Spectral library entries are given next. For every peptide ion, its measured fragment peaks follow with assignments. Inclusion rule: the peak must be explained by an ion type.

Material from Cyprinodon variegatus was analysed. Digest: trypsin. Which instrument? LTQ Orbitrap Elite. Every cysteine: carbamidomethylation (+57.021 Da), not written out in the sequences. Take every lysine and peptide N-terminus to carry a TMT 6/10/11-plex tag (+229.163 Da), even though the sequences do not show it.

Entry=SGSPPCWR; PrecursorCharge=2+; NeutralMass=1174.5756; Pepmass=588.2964
112.09 5 [Imm-R-NH3]; 133.04 4 [Imm-C(cam)]; 159.09 42 [Imm-W]; 175.12 27 [y_1]; 230.17 59 [whole tag];
289.21 6 [a_1]; 317.20 9 [b_1]; 344.17 12 [y_2-NH3]; 346.23 5 [a_2]; 355.14 10 [internal-PPC];
361.20 9 [y_2]; 374.22 13 [b_2]; 433.26 21 [a_3]; 443.25 12 [b_3-H2O]; 444.17 5 [internal-PCW];
461.26 100 [b_3]; 504.20 5 [y_3-NH3]; 601.25 13 [y_4-NH3]; 618.28 8 [y_4]; 698.31 42 [y_5-NH3];
715.34 29 [y_5]; 787.39 10 [a_6]; 815.39 7 [b_6]; 859.39 11 [y_7]; 1175.58 63 [prec]
END
Confidence: near certain

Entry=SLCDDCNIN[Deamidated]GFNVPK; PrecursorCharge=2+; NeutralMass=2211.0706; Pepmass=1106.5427
120.08 12 [Imm-F]; 133.04 4 [Imm-C(cam)]; 230.17 81 [whole tag]; 289.21 14 [a_1]; 317.20 22 [b_1];
376.28 16 [y_1]; 391.09 4 [internal-CDD]; 402.29 10 [a_2]; 430.29 26 [b_2]; 473.33 100 [y_2];
572.39 9 [y_3]; 590.32 9 [b_3]; 686.44 3 [y_4]; 705.34 22 [b_4]; 820.37 42 [b_5];
952.40 9 [a_6]; 980.39 12 [b_6]; 1066.45 6 [a_7]; 1094.44 26 [b_7]; 1322.55 23 [b_9];
1379.56 10 [b_10]; 1526.63 5 [b_11]; 1640.68 7 [b_12]
END
Confidence: near certain